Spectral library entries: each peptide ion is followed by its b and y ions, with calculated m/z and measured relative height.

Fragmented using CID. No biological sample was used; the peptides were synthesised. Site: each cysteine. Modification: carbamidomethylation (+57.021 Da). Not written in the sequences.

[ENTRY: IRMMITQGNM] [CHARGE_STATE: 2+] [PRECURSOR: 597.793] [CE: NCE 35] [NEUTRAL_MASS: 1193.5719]
m/z	интенсивность	отнесение
523.268	67	b9++
532.273	17	b4
550.229	67	y5
645.357	100	b5
746.405	33	b6
874.464	33	b7

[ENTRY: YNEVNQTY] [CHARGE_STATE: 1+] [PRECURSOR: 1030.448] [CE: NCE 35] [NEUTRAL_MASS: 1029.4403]
m/z	интенсивность	отнесение
407.156	5	b3
411.187	1	y3
506.225	8	b4
525.230	12	y4
620.267	10	b5
624.299	5	y5
748.326	29	b6
753.341	5	y6
849.374	100	b7
867.384	1	y7

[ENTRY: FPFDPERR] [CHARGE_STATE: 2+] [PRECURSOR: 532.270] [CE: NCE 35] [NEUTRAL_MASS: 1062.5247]
m/z	интенсивность	отнесение
175.119	18	y1
245.128	7	b2
279.161	29	y4++
331.220	26	y2
336.675	10	y5++
392.197	2	b3
410.209	9	y6++
445.214	2	b7++
458.735	18	y7++
460.263	1	y3
507.224	100	b4
557.315	85	y4
672.342	8	y5
733.319	34	b6
819.411	3	y6
889.420	8	b7

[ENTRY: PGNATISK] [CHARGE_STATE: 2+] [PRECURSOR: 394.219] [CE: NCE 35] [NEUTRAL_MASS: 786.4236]
m/z	интенсивность	отнесение
147.113	19	y1
155.081	26	b2
224.642	2	y4++
234.145	39	y2
260.160	1	y5++
269.124	22	b3
317.182	1	y6++
340.162	18	b4
347.229	16	y3
441.209	8	b5
448.277	30	y4
519.314	30	y5
554.293	10	b6
633.357	71	y6
641.325	8	b7
690.378	100	y7

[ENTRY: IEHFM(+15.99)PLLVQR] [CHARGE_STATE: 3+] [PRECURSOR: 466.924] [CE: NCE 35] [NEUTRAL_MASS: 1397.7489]
m/z	интенсивность	отнесение
201.627	1	y3++
258.169	2	y4++
303.178	7	y2
337.652	5	b5++
363.237	11	y6++
386.178	13	b6++
402.246	44	y3
442.720	100	b7++
499.262	44	b8++
515.330	86	y4
548.797	5	b9++
578.818	2	y9++
643.340	2	y10++
674.297	10	b5
725.467	5	y6
771.349	2	b6
884.433	4	b7
997.518	1	b8

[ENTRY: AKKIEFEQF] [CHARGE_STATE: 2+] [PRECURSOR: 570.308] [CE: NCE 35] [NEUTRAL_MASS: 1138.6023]
m/z	интенсивность	отнесение
166.086	4	y1
200.139	14	b2
294.145	22	y2
328.234	10	b3
359.218	1	b6++
423.187	23	y3
441.318	33	b4
470.742	18	y7++
487.769	100	b8++
534.790	16	y8++
699.298	17	y5
717.429	33	b6
812.383	12	y6
846.472	53	b7
940.477	39	y7
974.531	18	b8

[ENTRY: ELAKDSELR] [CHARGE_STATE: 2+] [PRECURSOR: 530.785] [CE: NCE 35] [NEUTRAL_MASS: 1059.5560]
m/z	интенсивность	отнесение
175.119	9	y1
243.134	4	b2
288.203	100	y2
314.171	4	b3
374.203	13	y6++
409.722	47	y7++
417.246	6	y3
442.266	6	b4
466.264	42	y8++
504.278	40	y4
557.293	11	b5
619.305	62	y5
644.325	4	b6
747.400	25	y6
773.368	53	b7
818.437	34	y7
886.452	6	b8
931.521	4	y8

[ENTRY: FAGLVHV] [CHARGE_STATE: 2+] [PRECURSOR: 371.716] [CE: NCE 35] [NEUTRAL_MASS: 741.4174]
m/z	интенсивность	отнесение
219.113	42	b2
255.145	3	y2
276.134	3	b3
313.176	5	b6++
354.214	16	y3
389.218	5	b4
467.298	2	y4
524.319	100	y5
595.356	11	y6
625.346	2	b6